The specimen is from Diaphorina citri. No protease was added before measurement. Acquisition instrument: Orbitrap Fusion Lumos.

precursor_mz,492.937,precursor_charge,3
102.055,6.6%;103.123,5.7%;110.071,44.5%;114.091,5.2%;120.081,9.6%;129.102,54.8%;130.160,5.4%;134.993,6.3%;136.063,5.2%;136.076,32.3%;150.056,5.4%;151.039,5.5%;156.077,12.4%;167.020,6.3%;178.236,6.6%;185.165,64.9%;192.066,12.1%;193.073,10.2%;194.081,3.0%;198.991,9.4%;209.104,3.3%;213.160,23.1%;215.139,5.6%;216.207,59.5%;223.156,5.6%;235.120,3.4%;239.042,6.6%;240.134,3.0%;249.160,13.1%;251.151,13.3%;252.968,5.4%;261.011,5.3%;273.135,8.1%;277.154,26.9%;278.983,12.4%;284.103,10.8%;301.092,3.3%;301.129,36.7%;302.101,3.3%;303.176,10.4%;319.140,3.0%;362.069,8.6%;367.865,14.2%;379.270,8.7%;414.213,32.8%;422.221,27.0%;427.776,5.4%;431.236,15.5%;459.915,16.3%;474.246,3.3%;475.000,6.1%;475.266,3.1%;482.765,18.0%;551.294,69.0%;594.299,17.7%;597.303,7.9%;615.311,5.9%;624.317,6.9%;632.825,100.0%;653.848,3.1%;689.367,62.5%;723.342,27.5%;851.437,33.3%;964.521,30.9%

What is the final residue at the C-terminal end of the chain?
Alanine (A)

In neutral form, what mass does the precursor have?
That works out to 1475.789 Da: (m/z − 1.00728) × 3.

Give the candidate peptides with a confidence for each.
VLYHLKEYQGRA
Assignment confidence: 99%

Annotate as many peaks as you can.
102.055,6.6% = immonium E;103.123,5.7% = ?;110.071,44.5% = immonium H;114.091,5.2% = ?;120.081,9.6% = ?;129.102,54.8% = ?;130.160,5.4% = ?;134.993,6.3% = ?;136.063,5.2% = ?;136.076,32.3% = immonium Y;150.056,5.4% = ?;151.039,5.5% = ?;156.077,12.4% = ?;167.020,6.3% = ?;178.236,6.6% = ?;185.165,64.9% = a2;192.066,12.1% = ?;193.073,10.2% = ?;194.081,3.0% = ?;198.991,9.4% = ?;209.104,3.3% = ?;213.160,23.1% = b2;215.139,5.6% = ?;216.207,59.5% = ?;223.156,5.6% = int(HL-CO);235.120,3.4% = ?;239.042,6.6% = ?;240.134,3.0% = ?;249.160,13.1% = int(LY-CO);251.151,13.3% = int(HL);252.968,5.4% = ?;261.011,5.3% = ?;273.135,8.1% = int(YH-CO);277.154,26.9% = int(LY);278.983,12.4% = ?;284.103,10.8% = ?;301.092,3.3% = ?;301.129,36.7% = int(YH);302.101,3.3% = ?;303.176,10.4% = y3;319.140,3.0% = ?;362.069,8.6% = ?;367.865,14.2% = y9+++;379.270,8.7% = ?;414.213,32.8% = y4-NH3;422.221,27.0% = y10+++;427.776,5.4% = ?;431.236,15.5% = y4;459.915,16.3% = y11+++;474.246,3.3% = y8-NH3++;475.000,6.1% = ?;475.266,3.1% = ?;482.765,18.0% = y8++;551.294,69.0% = y9++;594.299,17.7% = y5;597.303,7.9% = ?;615.311,5.9% = ?;624.317,6.9% = y10-NH3++;632.825,100.0% = y10++;653.848,3.1% = ?;689.367,62.5% = y11++;723.342,27.5% = y6;851.437,33.3% = y7;964.521,30.9% = y8